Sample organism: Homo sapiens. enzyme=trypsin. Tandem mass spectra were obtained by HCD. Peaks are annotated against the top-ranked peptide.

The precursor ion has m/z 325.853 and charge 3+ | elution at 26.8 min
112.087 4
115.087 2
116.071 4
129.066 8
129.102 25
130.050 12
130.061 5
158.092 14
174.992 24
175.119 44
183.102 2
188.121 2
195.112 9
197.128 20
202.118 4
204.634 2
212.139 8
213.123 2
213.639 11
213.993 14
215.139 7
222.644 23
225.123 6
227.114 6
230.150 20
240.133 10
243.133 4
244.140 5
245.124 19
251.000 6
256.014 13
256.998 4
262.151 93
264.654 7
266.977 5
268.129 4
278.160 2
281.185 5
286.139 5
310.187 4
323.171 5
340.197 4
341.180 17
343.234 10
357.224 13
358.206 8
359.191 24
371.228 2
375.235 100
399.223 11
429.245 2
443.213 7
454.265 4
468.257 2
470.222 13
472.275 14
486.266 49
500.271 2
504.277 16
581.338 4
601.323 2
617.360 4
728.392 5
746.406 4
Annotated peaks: y1 +R (175.119) | y2 +S (262.151) | y3 +L (375.235) | y3^2+ (188.121) | y4 +E (504.277) | y5 +I (617.360) | y6 +E (746.406) | b2 +TK (230.150) | b3 +E (359.191) | b4 +I (472.275) | b5 +E (601.323) | y1-17 (158.092) | y2-18 (244.140) | y2-17 (245.124) | y3-18 (357.224) | y3-17 (358.206) | y4-18 (486.266) | y6-18 (728.392) | b2-18 (212.139) | b2-17 (213.123) | b3-18 (341.180) | b4-18 (454.265) | int(EI-28) (215.139) | int(EI-18) (225.123) | int(EI) (243.133) | int(KEI) (371.228) | int(KEIE) (500.271) | imm. R-17 (112.087)
Sequence: TKEIELSR - very strong
Chemical formula: C41H74N12O15
Monoisotopic mass: 974.5397 Da
Bond coverage: 6 of 7
Protein: Syntaxin-19 (STX19, Q8N4C7)
Protein positions: 12-19